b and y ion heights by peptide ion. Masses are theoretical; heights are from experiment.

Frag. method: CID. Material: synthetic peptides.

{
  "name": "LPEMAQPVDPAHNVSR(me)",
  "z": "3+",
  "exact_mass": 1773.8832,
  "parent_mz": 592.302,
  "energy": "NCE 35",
  "peaks": [[189.135, 2, "y1"], [211.144, 3, "b2"], [276.167, 3, "y2"], [313.672, 24, "y5^2+"], [340.187, 6, "b3"], [349.191, 3, "y6^2+"], [375.235, 3, "y3"], [397.717, 100, "y7^2+"], [455.230, 11, "y8^2+"], [471.227, 8, "b4"], [489.278, 16, "y4"], [504.765, 8, "y9^2+"], [542.264, 10, "b5"], [553.291, 79, "y10^2+"], [617.320, 6, "y11^2+"], [626.337, 11, "y5"], [643.814, 5, "b12^2+"], [652.839, 35, "y12^2+"], [670.323, 23, "b6"], [697.374, 6, "y6"], [700.835, 3, "b13^2+"], [718.359, 37, "y13^2+"], [750.369, 5, "b14^2+"], [767.376, 5, "b7"], [782.880, 42, "y14^2+"], [793.885, 3, "b15^2+"], [794.427, 16, "y7"], [831.407, 16, "y15^2+"], [866.444, 3, "b8"], [909.454, 8, "y8"], [981.471, 37, "b9"], [1008.522, 3, "y9"], [1105.575, 5, "y10"], [1149.561, 2, "b11"]]
}

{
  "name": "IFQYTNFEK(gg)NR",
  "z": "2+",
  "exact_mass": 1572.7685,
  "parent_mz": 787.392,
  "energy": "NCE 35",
  "peaks": [[261.160, 12, "b2"], [289.162, 16, "y2"], [389.218, 38, "b3"], [461.230, 2, "y6^2+"], [511.754, 3, "y7^2+"], [531.300, 55, "y3"], [552.282, 17, "b4"], [593.286, 7, "y8^2+"], [643.314, 6, "b9^2+"], [653.329, 11, "b5"], [657.315, 48, "y9^2+"], [660.342, 65, "y4"], [700.336, 2, "b10^2+"], [730.849, 67, "y10^2+"], [767.372, 13, "b6"], [807.411, 53, "y5"], [914.441, 16, "b7"], [921.454, 78, "y6"], [1022.501, 100, "y7"], [1043.483, 12, "b8"], [1185.565, 97, "y8"], [1285.621, 16, "b9"], [1313.623, 20, "y9"], [1399.664, 9, "b10"]]
}

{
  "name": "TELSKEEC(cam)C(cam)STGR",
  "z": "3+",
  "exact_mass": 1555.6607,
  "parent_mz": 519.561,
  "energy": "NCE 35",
  "peaks": [[231.098, 12, "b2"], [232.140, 1, "y2"], [344.182, 2, "b3"], [370.644, 1, "y6^2+"], [420.220, 3, "y4"], [431.214, 2, "b4"], [489.216, 2, "b8^2+"], [563.734, 2, "y9^2+"], [580.251, 2, "y5"], [607.250, 21, "y10^2+"], [663.792, 100, "y11^2+"], [728.314, 4, "y12^2+"]]
}

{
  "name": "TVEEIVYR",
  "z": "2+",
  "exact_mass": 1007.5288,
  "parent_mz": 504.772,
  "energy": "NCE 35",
  "peaks": [[175.119, 16, "y1"], [201.123, 17, "b2"], [330.166, 3, "b3"], [338.182, 100, "y2"], [340.192, 3, "y5^2+"], [404.714, 66, "y6^2+"], [437.251, 10, "y3"], [454.248, 2, "y7^2+"], [459.209, 6, "b4"], [550.335, 5, "y4"], [572.293, 3, "b5"], [671.361, 4, "b6"], [679.377, 7, "y5"], [808.420, 50, "y6"], [834.424, 1, "b7"]]
}

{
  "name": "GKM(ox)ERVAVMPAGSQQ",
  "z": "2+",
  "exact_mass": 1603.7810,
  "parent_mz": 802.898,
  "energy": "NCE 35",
  "peaks": [[275.135, 2, "y2"], [362.167, 2, "y3"], [419.188, 2, "y4"], [444.242, 3, "b8^2+"], [490.226, 2, "y5"], [509.762, 1, "b9^2+"], [558.289, 2, "b10^2+"], [572.301, 3, "y11^2+"], [587.278, 80, "y6"], [593.807, 2, "b11^2+"], [618.303, 2, "b5"], [622.318, 2, "b12^2+"], [636.822, 2, "y12^2+"], [665.834, 2, "b13^2+"], [710.340, 2, "y13^2+"], [717.371, 8, "b6"], [718.319, 57, "y7"], [729.863, 46, "b14^2+"], [774.387, 4, "y14^2+"], [788.408, 11, "b7"], [817.387, 3, "y8"], [887.477, 59, "b8"], [888.424, 24, "y9"], [1018.517, 100, "b9"], [1115.570, 3, "b10"], [1143.594, 3, "y11"], [1186.607, 8, "b11"], [1243.629, 5, "b12"], [1272.636, 1, "y12"], [1330.661, 5, "b13"], [1458.719, 2, "b14"]]
}

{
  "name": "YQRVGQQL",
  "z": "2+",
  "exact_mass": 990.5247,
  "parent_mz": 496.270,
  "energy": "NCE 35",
  "peaks": [[260.160, 24, "y2"], [292.129, 42, "b2"], [350.709, 3, "y6^2+"], [366.693, 12, "b6^2+"], [388.219, 5, "y3"], [414.738, 12, "y7^2+"], [430.722, 99, "b7^2+"], [445.241, 14, "y4"], [448.230, 66, "b3"], [544.309, 43, "y5"], [547.299, 50, "b4"], [604.320, 16, "b5"], [700.410, 100, "y6"], [732.379, 62, "b6"], [828.469, 5, "y7"], [860.437, 9, "b7"]]
}

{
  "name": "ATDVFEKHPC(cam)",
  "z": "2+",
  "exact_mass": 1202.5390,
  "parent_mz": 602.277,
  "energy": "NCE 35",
  "peaks": [[179.048, 8, "y1"], [276.101, 100, "y2"], [288.119, 14, "b3"], [387.187, 8, "b4"], [409.187, 5, "y6^2+"], [413.160, 10, "y3"], [458.721, 25, "y7^2+"], [464.730, 2, "b8^2+"], [513.256, 5, "b9^2+"], [516.234, 35, "y8^2+"], [534.256, 6, "b5"], [541.255, 25, "y4"], [566.758, 20, "y9^2+"], [663.298, 11, "b6"], [670.298, 23, "y5"], [791.393, 3, "b7"], [817.366, 52, "y6"], [916.435, 6, "y7"], [928.452, 10, "b8"], [1031.462, 9, "y8"]]
}

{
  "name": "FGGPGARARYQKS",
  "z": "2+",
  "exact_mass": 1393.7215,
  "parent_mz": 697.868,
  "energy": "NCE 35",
  "peaks": [[435.738, 1, "b9^2+"], [517.270, 1, "b10^2+"], [567.312, 2, "y10^2+"], [581.299, 3, "b11^2+"], [624.334, 2, "y12^2+"], [645.347, 100, "b12^2+"], [681.368, 2, "y5"], [752.405, 2, "y6"], [870.469, 1, "b9"]]
}

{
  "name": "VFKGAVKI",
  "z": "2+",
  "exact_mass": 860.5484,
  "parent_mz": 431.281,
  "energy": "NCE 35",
  "peaks": [[132.102, 7, "y1"], [247.144, 31, "b2"], [260.197, 27, "y2"], [308.213, 40, "y6^2+"], [359.265, 7, "y3"], [365.734, 62, "b7^2+"], [375.239, 100, "b3"], [381.747, 44, "y7^2+"], [487.324, 69, "y5"], [503.298, 13, "b5"], [602.366, 75, "b6"], [615.419, 98, "y6"], [730.461, 31, "b7"], [762.487, 15, "y7"]]
}

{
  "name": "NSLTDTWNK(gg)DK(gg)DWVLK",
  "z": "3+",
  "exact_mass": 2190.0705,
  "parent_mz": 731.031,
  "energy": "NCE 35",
  "peaks": [[260.197, 4, "y2"], [315.166, 16, "b3"], [330.689, 1, "y5^2+"], [359.265, 4, "y3"], [416.214, 5, "b4"], [451.758, 6, "y6^2+"], [509.272, 3, "y7^2+"], [531.241, 3, "b5"], [545.345, 12, "y4"], [587.778, 1, "b9^2+"], [630.341, 12, "y8^2+"], [632.289, 2, "b6"], [645.291, 4, "b10^2+"], [660.372, 7, "y5"], [687.362, 41, "y9^2+"], [766.360, 2, "b11^2+"], [780.402, 17, "y10^2+"], [818.368, 2, "b7"], [823.874, 4, "b12^2+"], [830.926, 32, "y11^2+"], [888.439, 52, "y12^2+"], [902.509, 5, "y6"], [916.914, 3, "b13^2+"], [932.411, 3, "b8"], [938.963, 100, "y13^2+"], [966.448, 4, "b14^2+"], [995.505, 58, "y14^2+"], [1017.536, 4, "y7"], [1022.990, 8, "b15^2+"], [1039.021, 10, "y15^2+"]]
}

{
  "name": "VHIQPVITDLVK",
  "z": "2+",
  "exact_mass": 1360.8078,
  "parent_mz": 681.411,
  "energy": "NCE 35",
  "peaks": [[237.135, 46, "b2"], [246.181, 3, "y2"], [350.219, 47, "b3"], [359.265, 7, "y3"], [394.245, 1, "b7^2+"], [442.776, 2, "y8^2+"], [474.292, 2, "y4"], [478.277, 35, "b4"], [502.282, 4, "b9^2+"], [506.806, 1, "y9^2+"], [558.824, 6, "b10^2+"], [563.348, 2, "y10^2+"], [575.330, 12, "b5"], [608.358, 4, "b11^2+"], [631.877, 45, "y11^2+"], [688.424, 3, "y6"], [787.482, 10, "b7"], [884.545, 100, "y8"], [1003.557, 14, "b9"], [1012.604, 41, "y9"], [1116.641, 10, "b10"], [1125.688, 88, "y10"], [1215.710, 12, "b11"]]
}

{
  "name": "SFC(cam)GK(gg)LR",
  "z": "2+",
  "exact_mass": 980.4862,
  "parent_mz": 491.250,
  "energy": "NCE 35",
  "peaks": [[175.119, 7, "y1"], [235.108, 16, "b2"], [288.203, 13, "y2"], [374.200, 100, "y5^2+"], [395.138, 13, "b3"], [447.734, 14, "y6^2+"], [452.160, 4, "b4"], [530.341, 6, "y3"], [587.362, 51, "y4"], [694.298, 8, "b5"], [747.393, 73, "y5"], [807.382, 8, "b6"]]
}